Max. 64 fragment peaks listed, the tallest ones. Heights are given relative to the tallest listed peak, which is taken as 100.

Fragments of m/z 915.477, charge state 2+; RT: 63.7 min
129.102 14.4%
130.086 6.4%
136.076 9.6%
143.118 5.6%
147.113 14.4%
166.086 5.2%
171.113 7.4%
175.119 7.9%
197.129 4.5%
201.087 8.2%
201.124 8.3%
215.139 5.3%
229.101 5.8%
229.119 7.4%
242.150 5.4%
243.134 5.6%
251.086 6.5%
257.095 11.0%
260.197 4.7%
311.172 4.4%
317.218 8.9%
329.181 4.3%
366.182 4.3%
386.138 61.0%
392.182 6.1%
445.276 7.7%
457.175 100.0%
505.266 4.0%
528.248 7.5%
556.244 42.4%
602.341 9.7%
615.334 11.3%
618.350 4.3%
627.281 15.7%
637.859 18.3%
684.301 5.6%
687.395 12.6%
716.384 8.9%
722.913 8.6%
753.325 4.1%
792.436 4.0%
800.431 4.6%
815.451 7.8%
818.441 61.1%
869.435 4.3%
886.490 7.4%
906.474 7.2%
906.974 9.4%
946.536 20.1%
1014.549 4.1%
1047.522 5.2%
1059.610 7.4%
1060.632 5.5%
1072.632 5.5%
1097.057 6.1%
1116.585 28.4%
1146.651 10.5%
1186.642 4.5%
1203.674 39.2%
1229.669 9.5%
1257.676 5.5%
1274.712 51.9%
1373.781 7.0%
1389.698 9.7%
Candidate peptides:
* C[+39.9949]LEAVAGSLKPFEQGLK - likely
Neutral mass: 1828.939 Da
Identified fragments:
129.102 14.4% [y1-H2O]
130.086 6.4% [y1-NH3]
136.076 9.6% [n/a]
143.118 5.6% [int AV-CO]
147.113 14.4% [y1]
166.086 5.2% [n/a]
171.113 7.4% [int AV]
175.119 7.9% [n/a]
197.129 4.5% [n/a]
201.087 8.2% [int EA]
201.124 8.3% [int SL]
215.139 5.3% [int LE-CO]
229.101 5.8% [a2]
229.119 7.4% [n/a]
242.150 5.4% [int AVA]
243.134 5.6% [int LE]
251.086 6.5% [n/a]
257.095 11.0% [b2]
260.197 4.7% [y2]
311.172 4.4% [n/a]
317.218 8.9% [y3]
329.181 4.3% [int AGSL]
366.182 4.3% [n/a]
386.138 61.0% [b3]
392.182 6.1% [n/a]
445.276 7.7% [y4]
457.175 100.0% [b4]
505.266 4.0% [n/a]
528.248 7.5% [a5]
556.244 42.4% [b5]
602.341 9.7% [y11^2]
615.334 11.3% [n/a]
618.350 4.3% [n/a]
627.281 15.7% [b6]
637.859 18.3% [y12^2]
684.301 5.6% [b7]
687.395 12.6% [y13^2]
716.384 8.9% [n/a]
722.913 8.6% [y14^2]
753.325 4.1% [b8-H2O]
792.436 4.0% [n/a]
800.431 4.6% [y7-H2O]
815.451 7.8% [n/a]
818.441 61.1% [y7]
869.435 4.3% [n/a]
886.490 7.4% [n/a]
906.474 7.2% [prec-H2O^2]
906.974 9.4% [prec-H2O^2 isotope]
946.536 20.1% [y8]
1014.549 4.1% [n/a]
1047.522 5.2% [n/a]
1059.610 7.4% [y9]
1060.632 5.5% [n/a]
1072.632 5.5% [n/a]
1097.057 6.1% [n/a]
1116.585 28.4% [n/a]
1146.651 10.5% [y10]
1186.642 4.5% [y11-NH3]
1203.674 39.2% [y11]
1229.669 9.5% [n/a]
1257.676 5.5% [y12-NH3]
1274.712 51.9% [y12]
1373.781 7.0% [y13]
1389.698 9.7% [n/a]

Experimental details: Sample: Cupriavidus necator H16. Recorded for this sample: strain: H16 (DSM 428); genome: GCA_000009285.2; material: whole cells; setting: chemostat steady state; medium: minimal medium, ammonium limitation (fructose carbon source); dilution rate: 0.25 per hour. Digestion protease: trypsin. MS/MS on Q Exactive HF, fragmentation by HCD.